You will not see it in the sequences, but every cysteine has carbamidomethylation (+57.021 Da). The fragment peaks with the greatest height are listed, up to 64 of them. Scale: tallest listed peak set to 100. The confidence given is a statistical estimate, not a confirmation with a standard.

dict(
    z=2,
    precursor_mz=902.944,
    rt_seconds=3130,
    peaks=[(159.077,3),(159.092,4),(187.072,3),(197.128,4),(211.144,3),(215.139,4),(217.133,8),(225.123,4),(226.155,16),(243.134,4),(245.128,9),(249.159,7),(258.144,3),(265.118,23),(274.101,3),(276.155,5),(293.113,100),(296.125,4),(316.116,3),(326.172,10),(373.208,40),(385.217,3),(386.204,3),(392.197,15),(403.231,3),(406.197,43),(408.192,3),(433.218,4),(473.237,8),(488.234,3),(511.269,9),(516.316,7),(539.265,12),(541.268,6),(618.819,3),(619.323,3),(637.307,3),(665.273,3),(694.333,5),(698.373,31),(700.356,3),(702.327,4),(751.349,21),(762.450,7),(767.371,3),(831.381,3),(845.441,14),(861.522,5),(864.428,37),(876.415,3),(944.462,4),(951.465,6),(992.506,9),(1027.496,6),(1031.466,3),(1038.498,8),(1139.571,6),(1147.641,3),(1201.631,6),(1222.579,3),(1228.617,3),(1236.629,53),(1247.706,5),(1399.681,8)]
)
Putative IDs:
* YELYPFFFPLDPKE, probability 0.99
PTMs: none
Share of listed intensity explained: 69%
Cleavages seen: 10 of 13
Residues whose order the peaks leave open: Y1-E2, P9-L10, K13-E14
Ion assignments: internal-PL = 211.144 | internal-EL-CO = 215.139 | internal-PF-CO = 217.133 | internal-EL-H2O = 225.123 | internal-PK = 226.155 | internal-EL = 243.134 | internal-PF = 245.128 | y2-H2O = 258.144 | a2 = 265.118 | y2 = 276.155 | b2 = 293.113 | internal-PLD = 326.172 | y3 = 373.208 | internal-PFF = 392.197 | b3 = 406.197 | internal-YPF = 408.192 | internal-FPLD = 473.237 | y4 = 488.234 | internal-PFFF = 539.265 | y10 2+ = 618.819 | y10 2+ M+1 = 619.323 | y6 = 698.373 | y11 2+ = 700.356 | y7 = 845.441 | y8 = 992.506 | y9 = 1139.571 | y10 = 1236.629 | y11 = 1399.681

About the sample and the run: The biological material was derived from Nicotiana benthamiana. Experimental condition: material: leaf. For digestion, trypsin was used. The spectra come from Q Exactive, and fragmentation was by HCD.